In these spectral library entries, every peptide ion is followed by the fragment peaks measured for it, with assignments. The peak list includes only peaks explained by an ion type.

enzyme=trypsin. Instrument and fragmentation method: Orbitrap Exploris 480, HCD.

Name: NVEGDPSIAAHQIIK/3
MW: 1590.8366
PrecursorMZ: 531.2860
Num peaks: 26
129.102 8 y1-H2O
130.086 9 y1-NH3
147.113 17 y1
157.097 7 internal PS-CO
157.134 5 internal IA-CO
167.081 8 internal PS-H2O
185.092 12 internal PS
185.129 4 internal IA
186.124 100 a2
197.093 4 b2-NH3
201.124 4 internal SI
214.118 18 b2
260.197 8 y2
280.167 4 internal PSI-H2O
298.176 5 internal PSI
408.197 6 internal AAHQ
501.337 6 y4
539.325 35 y10^2
625.350 5 y12^2
638.399 11 y5
680.871 4 y13-H2O^2
709.435 14 y6
780.473 35 y7
893.561 9 y8
980.592 12 y9
1077.649 10 y10
Confidence: high, 99%